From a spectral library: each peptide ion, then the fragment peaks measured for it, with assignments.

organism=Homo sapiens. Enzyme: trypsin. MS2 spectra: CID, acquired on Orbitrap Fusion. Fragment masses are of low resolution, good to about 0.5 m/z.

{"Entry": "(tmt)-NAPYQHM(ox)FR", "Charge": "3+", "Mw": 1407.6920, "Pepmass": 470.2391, "m_z": [256.66,271.72,303.83,322.19,324.23,327.26,338.48,358.91,376.27,405.22,406.35,409.43,412.47,415.28,416.31,417.22,424.17,425.84,429.15,430.16,433.42,434.61,435.70,438.41,439.60,440.30,442.16,443.57,446.14,447.25,447.99,449.03,450.19,452.14,453.06,454.01,454.94,456.61,457.80,458.75,459.89,461.46,464.46,465.29,482.40,497.67,512.24,517.22,521.01,542.22,543.23,544.03,544.76,563.01,587.01,606.26,607.28,618.42,627.12,632.10,675.30,676.67,734.45,803.22], "height": [8,4,6,2,2,1,2,6,3,8,2,2,5,17,2,3,3,2,1,1,2,3,2,9,1,1,3,18,4,3,1,100,6,8,3,3,22,6,2,11,4,17,22,2,3,3,4,1,1,4,2,2,3,1,2,12,3,2,2,2,8,2,5,5], "assignment": ["","","","y2","","","","","","","","","","b2","b2 M+1","","","","","","","","","","","","","","","","","y6^2+","","y3-NH3","y3-NH3 M+1","","","","","","","","precursor-H2O^3+","","","y7^2+","b3","","","","","","","","","y4","y4 M+1","","","","b4","","y5",""]}
Match probability: 95%

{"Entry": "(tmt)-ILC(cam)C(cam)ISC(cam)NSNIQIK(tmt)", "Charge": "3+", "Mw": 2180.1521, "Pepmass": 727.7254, "m_z": [375.73,376.42,377.39,456.42,463.42,489.40,490.57,528.06,564.41,578.43,582.94,595.76,600.68,603.79,614.31,615.52,616.52,617.50,618.73,624.77,647.19,651.67,655.94,657.60,669.62,674.63,690.78,693.05,697.52,701.19,706.68,709.11,710.43,712.42,713.53,716.64,719.00,774.57,776.38,783.41,799.98,802.81,838.05,838.90,840.57,844.40,847.35,872.27,889.32,890.39,892.75,894.87,895.85,903.92,927.33,936.36,953.39,976.37,977.39,985.81,1000.47,1012.43,1014.00,1035.37], "height": [3,25,4,3,4,24,5,3,8,6,2,3,4,2,11,4,4,31,14,3,5,34,3,7,10,69,33,3,4,6,6,2,8,5,4,25,3,13,4,100,3,4,3,8,4,3,8,4,11,6,3,6,5,51,6,3,4,6,3,10,3,3,4,12], "assignment": ["","y1","y1 M+1","b2","","y2","y2 M+1","","","","","","","","","","","y3","","","","","","","b9^2+","","","","","","","","","","","","","","b4","","","","","","","","b12^2+","","b5","b5 M+1","","","","b13^2+","","","","","","","","","",""]}
Match probability: 99%

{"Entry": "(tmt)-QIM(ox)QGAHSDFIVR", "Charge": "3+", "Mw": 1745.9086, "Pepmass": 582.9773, "m_z": [309.77,370.49,402.34,428.43,437.41,460.54,471.40,472.85,474.52,492.47,501.33,506.39,517.99,533.41,534.40,535.62,546.70,547.79,549.87,550.76,556.02,561.74,562.87,564.73,565.68,566.80,567.93,568.94,571.37,573.94,575.43,576.99,598.61,607.38,618.28,649.25,680.93,705.63,736.32,737.47,739.34,746.27,786.62,787.36,794.97,795.76,796.96,803.34,810.36,873.24,874.48], "height": [1,1,5,3,7,2,3,2,3,4,2,4,1,3,4,1,1,2,3,1,21,100,5,2,2,2,2,2,5,13,2,4,2,4,2,4,2,2,8,6,1,1,1,2,1,1,1,1,3,4,7], "assignment": ["","","","","y7^2+","","b2","","","","y9^2+","b7^2+","","","y4","","","","b8^2+","","","","","","","","","","","","","","","b9^2+","","y5","b10^2+","","y6","","","","","","","","","","","","b6"]}
Match probability: 99%

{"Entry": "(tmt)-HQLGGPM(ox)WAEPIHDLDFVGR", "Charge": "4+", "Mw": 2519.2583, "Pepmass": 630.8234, "m_z": [367.23,376.29,410.44,473.33,478.22,479.99,483.94,488.54,495.47,517.98,529.65,545.53,560.17,562.77,567.72,574.27,577.16,579.01,581.36,584.87,585.61,586.41,592.30,593.24,595.24,600.47,601.97,603.52,604.45,605.46,606.44,608.27,609.08,609.74,610.58,612.95,614.91,616.26,617.89,619.39,622.26,640.53,651.37,660.55,665.26,676.69,677.57,681.74,685.08,701.25,703.25,712.92,716.99,722.29,744.51,759.01,778.24,808.30,821.26,830.82,851.23,858.93,957.07,976.09], "height": [6,13,6,6,12,26,23,7,9,8,15,45,12,10,14,16,16,6,15,19,6,21,8,10,7,65,37,13,6,6,9,11,6,7,9,19,62,14,9,32,15,9,10,100,12,10,7,11,21,7,6,7,30,19,6,14,36,9,10,6,6,7,21,6], "assignment": ["b1","","b6^2+","","y4","y8^2+","b7^2+","","b2","","","","","","","","","","","y10^2+","","","","y5","","y15^3+","","","","","","b3","b3 M+1","","","","","","","y16^3+","","","","","b4","","","","y12^2+","","","","","b5","","","y13^2+","","y7","","","","y17^2+",""]}
Match probability: 99%